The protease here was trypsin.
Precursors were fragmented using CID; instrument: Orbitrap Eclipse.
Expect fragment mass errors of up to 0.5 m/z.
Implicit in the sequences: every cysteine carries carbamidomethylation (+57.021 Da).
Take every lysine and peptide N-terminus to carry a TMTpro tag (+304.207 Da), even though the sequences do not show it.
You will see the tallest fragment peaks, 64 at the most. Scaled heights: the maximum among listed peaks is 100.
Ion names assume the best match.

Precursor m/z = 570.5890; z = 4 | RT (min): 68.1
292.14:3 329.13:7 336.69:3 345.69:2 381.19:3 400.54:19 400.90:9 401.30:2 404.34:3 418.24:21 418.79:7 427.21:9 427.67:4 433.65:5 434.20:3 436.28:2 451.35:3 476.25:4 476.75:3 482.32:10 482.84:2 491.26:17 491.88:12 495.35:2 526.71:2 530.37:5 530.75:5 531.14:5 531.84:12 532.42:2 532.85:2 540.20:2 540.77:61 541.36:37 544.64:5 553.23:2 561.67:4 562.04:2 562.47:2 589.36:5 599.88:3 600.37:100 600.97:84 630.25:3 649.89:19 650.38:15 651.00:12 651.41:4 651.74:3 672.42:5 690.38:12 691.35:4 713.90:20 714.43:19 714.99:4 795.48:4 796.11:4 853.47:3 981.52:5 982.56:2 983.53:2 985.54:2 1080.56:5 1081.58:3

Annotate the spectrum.
329.13 is y3, 400.54 is y8 3+, 404.34 is b1, 427.21 is b6 2+, 491.26 is b7 2+, 531.84 is b8-H2O 2+, 540.77 is b8 2+, 600.37 is y8 2+, 649.89 is y9 2+, 672.42 is b5-H2O, 690.38 is b5, 691.35 is b5 iso1, 713.90 is y10 2+, 795.48 is y11 2+, 853.47 is b6, 981.52 is b7, 982.56 is b7 iso1, 1080.56 is b8, 1081.58 is b8 iso1

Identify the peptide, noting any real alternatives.
VGGATYQVPIEVKPGR [confident, 99%]

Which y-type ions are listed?
y3, y8, y9, y10 and y11.

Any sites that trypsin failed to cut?
No, none.

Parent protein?
Small ribosomal subunit protein uS7 (rpsG, A0A291QDM7), residues 80 to 95.

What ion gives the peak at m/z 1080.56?
At m/z 1080.56: b8, corresponding to the first 8 residues (VGGATYQV), charge 1+.